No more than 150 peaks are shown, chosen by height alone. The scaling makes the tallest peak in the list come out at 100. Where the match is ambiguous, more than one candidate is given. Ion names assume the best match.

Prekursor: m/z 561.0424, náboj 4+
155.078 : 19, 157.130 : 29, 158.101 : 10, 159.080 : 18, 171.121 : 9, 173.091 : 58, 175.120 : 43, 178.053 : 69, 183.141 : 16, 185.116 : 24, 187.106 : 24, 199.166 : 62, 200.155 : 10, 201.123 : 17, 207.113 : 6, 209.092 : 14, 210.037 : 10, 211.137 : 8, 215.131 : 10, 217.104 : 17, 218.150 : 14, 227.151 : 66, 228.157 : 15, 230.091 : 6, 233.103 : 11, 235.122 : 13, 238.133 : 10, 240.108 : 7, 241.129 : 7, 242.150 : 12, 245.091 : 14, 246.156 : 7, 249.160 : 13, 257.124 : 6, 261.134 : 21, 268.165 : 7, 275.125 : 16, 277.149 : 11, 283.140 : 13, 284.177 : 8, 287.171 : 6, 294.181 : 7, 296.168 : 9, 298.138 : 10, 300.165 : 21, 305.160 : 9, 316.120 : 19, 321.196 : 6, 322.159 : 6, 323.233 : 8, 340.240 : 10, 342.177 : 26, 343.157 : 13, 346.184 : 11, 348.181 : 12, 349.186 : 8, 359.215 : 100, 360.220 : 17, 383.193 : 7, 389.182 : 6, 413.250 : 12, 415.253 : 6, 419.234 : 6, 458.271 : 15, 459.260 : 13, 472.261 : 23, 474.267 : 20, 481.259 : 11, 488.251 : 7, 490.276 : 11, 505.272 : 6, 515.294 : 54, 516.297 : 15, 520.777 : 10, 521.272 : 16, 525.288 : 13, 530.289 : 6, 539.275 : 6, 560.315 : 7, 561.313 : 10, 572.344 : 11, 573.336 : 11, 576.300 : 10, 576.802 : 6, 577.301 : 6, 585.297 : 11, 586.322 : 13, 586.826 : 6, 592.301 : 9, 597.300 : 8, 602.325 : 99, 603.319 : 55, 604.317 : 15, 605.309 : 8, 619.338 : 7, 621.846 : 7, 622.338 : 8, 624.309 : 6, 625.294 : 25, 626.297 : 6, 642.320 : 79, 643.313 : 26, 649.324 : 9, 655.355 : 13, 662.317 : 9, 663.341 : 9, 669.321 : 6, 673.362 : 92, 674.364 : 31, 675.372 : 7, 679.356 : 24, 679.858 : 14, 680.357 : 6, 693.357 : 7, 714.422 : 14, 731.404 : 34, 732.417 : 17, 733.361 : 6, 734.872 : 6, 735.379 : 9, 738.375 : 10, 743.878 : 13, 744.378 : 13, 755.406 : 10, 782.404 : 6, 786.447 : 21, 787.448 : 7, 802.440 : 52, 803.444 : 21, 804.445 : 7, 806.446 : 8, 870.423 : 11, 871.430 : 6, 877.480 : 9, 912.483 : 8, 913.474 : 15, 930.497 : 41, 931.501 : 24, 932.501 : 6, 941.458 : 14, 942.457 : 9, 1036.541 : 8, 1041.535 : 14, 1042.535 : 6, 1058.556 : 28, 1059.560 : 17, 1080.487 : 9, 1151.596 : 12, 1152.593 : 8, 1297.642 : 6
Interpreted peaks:
ion	m/z
b5	642.320
y7	802.440
y1	175.120
y8	930.497
y6	731.404
y9	1058.556
b5-NH3	625.294
y12^2	679.356
y8 M+1	931.501
y7 M+1	803.444
b2	300.165
y4	474.267
y9 M+1	1059.560
y9-NH3^2	521.272
y8-NH3	913.474
y12^2 M+1	679.858
y9-NH3	1041.535
b2-NH3	283.140
y13^2	743.878
y10^2	586.322
y13^2 M+1	744.378
b3	413.250
y5-H2O	585.297
y9-H2O^2	520.777
b6	755.406
b6-NH3	738.375
y13-H2O^2 M+1	735.379
b10^2	592.301
y8-H2O	912.483
y2	246.156
y11^2	621.846
y7 M+2	804.445
y8 M+2	932.501
b5-NH3 M+1	626.297
y10^2 M+1	586.826
y12^2 M+2	680.357
y9-NH3 M+1	1042.535
b5-H2O	624.309
y13-H2O^2	734.872
ID: (+57.02)-NKLNDLEDALQQAKEDLAR (weak, 40%); else NK(+57.02)LNDLEDALQQAKEDLAR (very weak, 30%); else another sequence or form (very weak, 30%)
The doubt is over which residue is modified.
Observed mass: 2240.140 Da

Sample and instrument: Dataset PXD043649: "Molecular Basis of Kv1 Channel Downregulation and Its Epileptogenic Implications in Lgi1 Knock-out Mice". organism=Mus musculus. Sample conditions: extract: anti-Kv1.2 immunoprecipitate (CHAPS-solubilised). The protease here was trypsin. The instrument in this experiment was Q Exactive.